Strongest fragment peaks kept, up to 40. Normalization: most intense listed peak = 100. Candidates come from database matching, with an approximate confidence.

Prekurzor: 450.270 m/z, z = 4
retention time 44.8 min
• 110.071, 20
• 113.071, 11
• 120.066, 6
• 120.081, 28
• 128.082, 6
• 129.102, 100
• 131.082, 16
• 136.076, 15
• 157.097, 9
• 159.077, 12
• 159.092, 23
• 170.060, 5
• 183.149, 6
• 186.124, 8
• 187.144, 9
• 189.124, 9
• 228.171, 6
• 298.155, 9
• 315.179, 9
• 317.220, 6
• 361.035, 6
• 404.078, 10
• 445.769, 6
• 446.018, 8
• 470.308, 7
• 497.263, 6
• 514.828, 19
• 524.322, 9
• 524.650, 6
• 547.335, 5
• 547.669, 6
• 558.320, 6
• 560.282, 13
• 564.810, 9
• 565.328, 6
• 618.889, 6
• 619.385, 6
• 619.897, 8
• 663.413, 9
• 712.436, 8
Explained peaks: y2 +VA 189.12 | y3 +K 317.22 | y10++ 514.83 | y12++ +PL 619.90 | y13++ +S 663.41 | y15+++ +WK 547.34 | b2 +GT 159.08 | b5 +WKS 560.28 | a2 131.08 | parent-H2O++++ 445.77 | parent-NH3++++ 446.02 | imm W 159.09 | y15+++ 13C 547.67
Interpretation: GTWKSPLGKVKEAVKVA (fairly confident)
Modified residues: none | Elemental formula: C83H140N22O22 | Calculated monoisotopic mass: 1797.0513 Da | Intensity explained: 30% | Cleavages seen: 6 of 16 | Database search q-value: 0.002 | Protein: Aldo-keto reductase family 1 member B10 (AKR1B10, O60218) | Location: 19-35 | Organism: Homo sapiens | Stretches of unproven order: G1-T2, W3-K4, P6-L7, G8-V14, V16-A17

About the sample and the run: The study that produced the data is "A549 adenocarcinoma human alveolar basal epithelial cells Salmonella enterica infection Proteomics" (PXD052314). Species listed for the study: Escherichia coli and Homo sapiens. Recorded for this sample: strain: A549; material: cells. The samples were not digested with a protease. Acquisition details: instrument Orbitrap Exploris 480, fragmentation HCD.